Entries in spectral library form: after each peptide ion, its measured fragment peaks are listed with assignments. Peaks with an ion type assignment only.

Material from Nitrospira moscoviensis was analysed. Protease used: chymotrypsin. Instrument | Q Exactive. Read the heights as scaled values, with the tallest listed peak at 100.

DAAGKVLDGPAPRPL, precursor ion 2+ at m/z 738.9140
115.087 8 int(AA-CO)
127.087 3 int(GP-CO)
129.067 4 int(AG)
143.082 4 int(AA)
155.082 4 int(GP)
159.077 17 a_2
169.098 4 int(PA)
186.124 55 int(GK)
187.072 31 b_2
201.124 7 int(LD-CO)
229.119 5 int(LD)
229.156 9 y_2
240.099 4 b_3-H2O
257.161 14 int(AGK)
258.110 15 b_3
315.131 14 b_4
356.229 5 int(AGKV)
425.213 4 b_5-H2O
443.226 7 b_5
465.283 7 y_4-NH3
482.309 9 y_4
524.281 13 b_6-H2O
542.294 24 b_6
610.352 4 y_12++
645.878 5 y_13++
650.402 12 y_6
655.372 4 b_7
707.422 100 y_7
770.400 6 b_8
822.445 29 y_8
935.532 46 y_9
1034.599 41 y_10
1219.695 7 y_12
Estimated confidence: almost certain, 99%

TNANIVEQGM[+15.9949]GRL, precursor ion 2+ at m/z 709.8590
101.072 7 imm(Q)
186.088 36 int(NA)
188.104 11 a_2
199.072 10 b_2-NH3
200.140 13 int(NI-CO)
216.098 100 b_2
228.135 12 int(NI)
269.125 9 b_3-H2O
270.109 9 b_3-NH3
287.136 44 b_3
299.172 13 int(ANI)
300.131 8 int(NAN)
345.224 12 y_3
384.153 28 b_4-NH3
401.179 31 b_4
485.285 19 y_5-CH4SO
486.269 9 a_5
497.237 14 b_5-NH3
514.260 13 b_5
549.281 22 y_5
596.313 10 b_6-NH3
613.343 28 y_6-CH4SO
677.341 21 y_6
724.372 8 b_7-H2O
742.386 39 y_7-CH4SO
806.382 29 y_7
841.456 82 y_8-CH4SO
905.451 48 y_8
954.537 19 y_9-CH4SO
1068.586 19 y_10-CH4SO
1139.612 15 y_11-CH4SO
Estimated confidence: almost certain, 99%

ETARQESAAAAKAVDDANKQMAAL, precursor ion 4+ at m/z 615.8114
171.113 39 int(AV)
187.072 21 int(DA)
200.140 34 int(AK)
203.085 14 int(MA)
203.140 89 y_2
260.107 15 int(QM)
331.144 15 int(QMA)
342.214 13 int(AAAK)
428.203 18 b_8-H2O++
437.209 13 b_8++
440.225 22 b_4-H2O
459.239 14 int(KQMA)
463.719 14 b_9-H2O++
472.727 20 b_9++
508.245 14 b_10++
568.284 24 b_5-H2O
634.324 42 b_13-H2O++
643.328 52 b_13++
692.865 16 b_14++
693.362 18 b_14++ iso1
697.326 24 b_6-H2O
715.339 30 b_6
741.364 12 b_15-H2O++
750.380 23 b_15++
784.360 20 b_7-H2O
794.421 39 y_16++
802.377 15 b_7
807.896 23 b_16++
843.407 14 b_17++
845.419 18 a_8
855.396 26 b_8-H2O
873.412 35 b_8
891.428 14 b_18-H2O++
900.435 37 b_18++
926.425 18 b_9-H2O
944.444 43 b_9
964.478 19 b_19++
997.471 20 b_10-H2O
1015.484 50 b_10
1058.524 17 a_11
1068.505 29 b_11-H2O
1085.531 15 b_21-NH3++
1086.520 100 b_11
1214.619 14 b_12
Estimated confidence: almost certain, 99%

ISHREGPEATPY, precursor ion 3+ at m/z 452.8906
110.072 31 imm(H)
136.076 29 imm(Y)
173.129 27 a_2
182.081 12 y_1
201.125 12 b_2
279.134 100 y_2
340.679 5 b_6++
480.238 5 b_9-H2O++
489.244 36 b_9++
530.763 8 b_10-H2O++
539.769 6 b_10++
680.351 12 b_6
906.446 17 b_8
977.475 11 b_9
Estimated confidence: almost certain, 99%

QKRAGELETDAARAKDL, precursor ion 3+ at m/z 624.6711
132.102 25 y_1
229.119 16 y_2-H2O
240.135 20 b_2-NH3
247.130 34 y_2
383.224 27 b_7-H2O++
383.717 36 b_7-NH3++
447.744 33 b_8-H2O++
480.761 27 y_9++
653.338 46 b_6-NH3
670.365 56 b_6
673.400 39 y_6
744.434 80 y_7
783.453 25 b_7
813.444 36 b_15++
859.464 87 y_8
895.473 16 b_8-NH3
912.494 31 b_8
960.513 100 y_9
1071.537 17 y_10-H2O
1089.557 30 y_10
Estimated confidence: almost certain, 99%